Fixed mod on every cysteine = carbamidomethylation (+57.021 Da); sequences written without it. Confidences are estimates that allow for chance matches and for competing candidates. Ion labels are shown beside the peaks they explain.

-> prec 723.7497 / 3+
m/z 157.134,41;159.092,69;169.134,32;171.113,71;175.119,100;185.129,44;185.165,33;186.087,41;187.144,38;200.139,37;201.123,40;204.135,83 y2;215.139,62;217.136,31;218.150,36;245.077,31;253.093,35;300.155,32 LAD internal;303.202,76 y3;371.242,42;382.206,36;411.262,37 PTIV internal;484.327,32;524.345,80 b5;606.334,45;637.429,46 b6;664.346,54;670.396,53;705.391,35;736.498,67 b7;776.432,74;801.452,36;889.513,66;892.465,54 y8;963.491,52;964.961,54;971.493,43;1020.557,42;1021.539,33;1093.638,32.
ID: LPTIVIVIDELADLMMVVGK 90%
PTMs: none; Calculated monoisotopic mass: 2168.2200 Da; Matched intensity: 24%; Cleavages seen: 6 of 19; Protein match: DNA segregation ATPase ftsk/spoIIIE protein (ftsK, Q1LQK5); Residues: 546-565; Observed mass: 2168.227 Da

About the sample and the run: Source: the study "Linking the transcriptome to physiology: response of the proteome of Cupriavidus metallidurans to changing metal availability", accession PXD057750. Taxon: Cupriavidus metallidurans CH34. Sample details: medium: Tris-buffered mineral salt medium with sodium gluconate. Digestion of the proteins employed trypsin. Spectra were recorded on Orbitrap Exploris 480 using HCD fragmentation.